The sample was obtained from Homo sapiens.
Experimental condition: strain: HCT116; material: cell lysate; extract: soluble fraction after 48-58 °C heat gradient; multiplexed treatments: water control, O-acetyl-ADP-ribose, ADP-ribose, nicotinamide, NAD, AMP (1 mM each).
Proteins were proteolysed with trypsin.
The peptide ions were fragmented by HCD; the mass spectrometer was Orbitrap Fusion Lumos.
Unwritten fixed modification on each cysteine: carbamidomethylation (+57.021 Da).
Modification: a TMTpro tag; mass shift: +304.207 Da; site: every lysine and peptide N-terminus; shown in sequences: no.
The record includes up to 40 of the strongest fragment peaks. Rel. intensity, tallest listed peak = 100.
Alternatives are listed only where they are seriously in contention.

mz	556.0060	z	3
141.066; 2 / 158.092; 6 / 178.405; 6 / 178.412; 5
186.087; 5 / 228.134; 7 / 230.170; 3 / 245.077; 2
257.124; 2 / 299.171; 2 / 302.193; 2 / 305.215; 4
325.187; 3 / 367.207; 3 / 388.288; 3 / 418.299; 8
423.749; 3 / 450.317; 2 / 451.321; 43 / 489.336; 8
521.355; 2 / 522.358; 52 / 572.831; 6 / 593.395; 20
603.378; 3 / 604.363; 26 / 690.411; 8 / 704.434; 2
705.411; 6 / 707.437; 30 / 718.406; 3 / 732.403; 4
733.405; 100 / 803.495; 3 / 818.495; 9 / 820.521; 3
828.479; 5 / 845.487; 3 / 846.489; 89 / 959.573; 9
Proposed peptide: LADELINAAK
Assignment confidence: secure, 99%
Close rivals: n/a
Modifications: only the fixed ones | Formula: C62[13C]14H130N14[15N]4O22 | Mass error: +0.2 ppm | Bond coverage: 9 of 9 | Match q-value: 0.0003 | Protein match: Small ribosomal subunit protein uS7 (RPS5, P46782) | Measured neutral mass: 1664.996 Da | Cleavage: one end was not made by the enzyme | Order taken from the database: none
What each peak is:
141.066; 2 [unknown] / 158.092; 6 [int. NA-CO] / 178.405; 6 [unknown] / 178.412; 5 [unknown]
186.087; 5 [int. NA] / 228.134; 7 [int. IN] / 230.170; 3 [unknown] / 245.077; 2 [int. DE]
257.124; 2 [int. NAA] / 299.171; 2 [int. INA] / 302.193; 2 [unknown] / 305.215; 4 [cleaved tag]
325.187; 3 [unknown] / 367.207; 3 [unknown] / 388.288; 3 [unknown] / 418.299; 8 [b1+]
423.749; 3 [unknown] / 450.317; 2 [unknown] / 451.321; 43 [y1+] / 489.336; 8 [b2+]
521.355; 2 [unknown] / 522.358; 52 [y2+] / 572.831; 6 [unknown] / 593.395; 20 [y3+]
603.378; 3 [unknown] / 604.363; 26 [b3+] / 690.411; 8 [y4-NH3+] / 704.434; 2 [unknown]
705.411; 6 [a4+] / 707.437; 30 [y4+] / 718.406; 3 [unknown] / 732.403; 4 [unknown]
733.405; 100 [b4+] / 803.495; 3 [y5-NH3+] / 818.495; 9 [a5+] / 820.521; 3 [y5+]
828.479; 5 [b5-H2O+] / 845.487; 3 [unknown] / 846.489; 89 [b5+] / 959.573; 9 [b6+]